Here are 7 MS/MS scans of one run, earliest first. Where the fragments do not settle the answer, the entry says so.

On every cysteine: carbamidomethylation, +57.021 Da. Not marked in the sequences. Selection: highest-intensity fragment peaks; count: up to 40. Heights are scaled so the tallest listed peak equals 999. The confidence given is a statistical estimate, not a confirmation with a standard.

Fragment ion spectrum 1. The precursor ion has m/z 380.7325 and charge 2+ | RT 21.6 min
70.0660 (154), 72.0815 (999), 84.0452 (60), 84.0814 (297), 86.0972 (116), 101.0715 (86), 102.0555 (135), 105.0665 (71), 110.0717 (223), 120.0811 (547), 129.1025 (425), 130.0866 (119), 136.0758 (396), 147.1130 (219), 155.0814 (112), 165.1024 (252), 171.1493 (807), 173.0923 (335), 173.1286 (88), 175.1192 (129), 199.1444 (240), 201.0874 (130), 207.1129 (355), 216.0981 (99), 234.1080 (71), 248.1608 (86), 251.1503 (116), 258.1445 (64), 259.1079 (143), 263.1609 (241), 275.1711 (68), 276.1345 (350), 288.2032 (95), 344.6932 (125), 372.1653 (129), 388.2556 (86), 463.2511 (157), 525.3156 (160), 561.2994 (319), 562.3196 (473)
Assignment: VVVSQTK
Match confidence: tentative, 60%
Alternatives: none of these (tentative, 40%)
Interpreted peaks:
72.0815	imm. V
84.0452	imm. Q-NH3
84.0814	imm. K-NH3
101.0715	imm. Q
129.1025	y1-H2O
130.0866	y1-NH3
147.1130	y1
171.1493	a2
199.1444	b2
248.1608	y2
463.2511	y4
562.3196	y5

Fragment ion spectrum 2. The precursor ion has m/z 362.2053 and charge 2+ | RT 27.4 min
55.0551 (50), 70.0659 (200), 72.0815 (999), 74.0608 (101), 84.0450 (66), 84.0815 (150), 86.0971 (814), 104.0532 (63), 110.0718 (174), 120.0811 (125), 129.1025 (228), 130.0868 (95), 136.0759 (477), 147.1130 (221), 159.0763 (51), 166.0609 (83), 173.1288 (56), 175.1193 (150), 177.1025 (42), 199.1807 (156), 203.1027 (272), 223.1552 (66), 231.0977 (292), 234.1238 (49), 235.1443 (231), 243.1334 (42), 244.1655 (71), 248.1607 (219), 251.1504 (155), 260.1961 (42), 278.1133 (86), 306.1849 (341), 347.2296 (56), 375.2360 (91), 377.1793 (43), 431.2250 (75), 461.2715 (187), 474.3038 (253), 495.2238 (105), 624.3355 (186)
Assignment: no confident match

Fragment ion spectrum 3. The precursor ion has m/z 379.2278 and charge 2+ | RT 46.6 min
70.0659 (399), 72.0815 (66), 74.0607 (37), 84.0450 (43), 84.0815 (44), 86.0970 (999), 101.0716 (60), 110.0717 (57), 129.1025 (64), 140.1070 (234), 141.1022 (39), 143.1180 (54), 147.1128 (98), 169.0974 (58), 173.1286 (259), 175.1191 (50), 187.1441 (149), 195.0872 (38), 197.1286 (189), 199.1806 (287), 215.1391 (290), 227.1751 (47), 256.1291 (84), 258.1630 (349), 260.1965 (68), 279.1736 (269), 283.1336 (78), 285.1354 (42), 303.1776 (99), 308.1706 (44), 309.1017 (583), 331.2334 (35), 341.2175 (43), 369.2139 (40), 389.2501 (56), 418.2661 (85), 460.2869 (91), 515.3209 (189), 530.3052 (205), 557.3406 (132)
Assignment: ELPSALK
Match confidence: tentative, 40%
Alternatives: ELPSAIK (tentative, 40%); none of these (speculative, 20%)
Interpreted peaks (top candidate):
70.0659	imm. P
84.0450	imm. E-H2O
84.0815	imm. K-NH3
86.0970	imm. L/I
129.1025	y1-H2O
147.1128	y1
215.1391	a2
256.1291	PSA internal
258.1630	y5++
260.1965	y2
331.2334	y3
369.2139	LPSA internal
418.2661	y4
515.3209	y5

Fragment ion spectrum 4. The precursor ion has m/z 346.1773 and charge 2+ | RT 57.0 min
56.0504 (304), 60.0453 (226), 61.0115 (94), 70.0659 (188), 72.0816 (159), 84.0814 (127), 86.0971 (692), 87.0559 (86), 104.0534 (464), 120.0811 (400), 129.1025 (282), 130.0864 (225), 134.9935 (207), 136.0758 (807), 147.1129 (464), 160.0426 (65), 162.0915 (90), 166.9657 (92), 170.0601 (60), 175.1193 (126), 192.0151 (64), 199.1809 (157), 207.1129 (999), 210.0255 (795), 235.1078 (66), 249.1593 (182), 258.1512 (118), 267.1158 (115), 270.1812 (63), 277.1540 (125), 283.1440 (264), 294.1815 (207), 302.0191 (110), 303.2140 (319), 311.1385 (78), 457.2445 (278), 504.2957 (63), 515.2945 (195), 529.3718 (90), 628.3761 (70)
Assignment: no peptide assigned

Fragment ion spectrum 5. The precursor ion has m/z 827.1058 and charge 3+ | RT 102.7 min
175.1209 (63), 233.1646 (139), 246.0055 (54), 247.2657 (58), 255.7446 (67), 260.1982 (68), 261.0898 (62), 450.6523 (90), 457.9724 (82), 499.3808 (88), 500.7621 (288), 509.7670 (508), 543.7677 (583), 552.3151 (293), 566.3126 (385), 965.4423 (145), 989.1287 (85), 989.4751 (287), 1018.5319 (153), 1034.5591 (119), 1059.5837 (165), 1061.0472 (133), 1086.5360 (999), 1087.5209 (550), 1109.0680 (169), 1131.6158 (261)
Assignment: unidentified

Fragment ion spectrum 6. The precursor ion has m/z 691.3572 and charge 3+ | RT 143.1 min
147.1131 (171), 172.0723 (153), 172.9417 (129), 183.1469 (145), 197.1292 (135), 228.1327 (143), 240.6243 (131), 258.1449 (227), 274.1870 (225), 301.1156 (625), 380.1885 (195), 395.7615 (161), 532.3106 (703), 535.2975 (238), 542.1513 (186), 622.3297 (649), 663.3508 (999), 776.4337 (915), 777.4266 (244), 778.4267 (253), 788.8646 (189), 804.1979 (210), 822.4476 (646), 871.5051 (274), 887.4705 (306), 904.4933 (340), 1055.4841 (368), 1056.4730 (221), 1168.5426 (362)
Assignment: unidentified

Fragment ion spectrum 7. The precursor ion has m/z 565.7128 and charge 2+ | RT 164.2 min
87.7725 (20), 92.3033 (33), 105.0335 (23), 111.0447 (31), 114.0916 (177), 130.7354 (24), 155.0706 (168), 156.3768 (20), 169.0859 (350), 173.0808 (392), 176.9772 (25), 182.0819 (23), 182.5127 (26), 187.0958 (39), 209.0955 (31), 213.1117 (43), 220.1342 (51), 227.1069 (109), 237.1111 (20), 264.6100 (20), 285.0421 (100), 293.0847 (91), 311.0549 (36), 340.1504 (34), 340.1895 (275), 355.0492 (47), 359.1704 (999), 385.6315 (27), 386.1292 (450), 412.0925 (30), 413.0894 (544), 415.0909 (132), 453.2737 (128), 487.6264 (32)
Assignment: none found

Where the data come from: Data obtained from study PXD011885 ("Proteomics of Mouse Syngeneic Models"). Source species: Mus musculus. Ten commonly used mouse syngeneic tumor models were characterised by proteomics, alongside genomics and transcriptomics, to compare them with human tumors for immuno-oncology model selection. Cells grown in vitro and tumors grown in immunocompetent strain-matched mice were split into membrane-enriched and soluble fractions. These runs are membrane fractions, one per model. The sample: strain: EMT6; tumor type: breast cancer; extract: membrane-enriched fraction. Protein cleavage by trypsin. Measured on Q Exactive (HCD).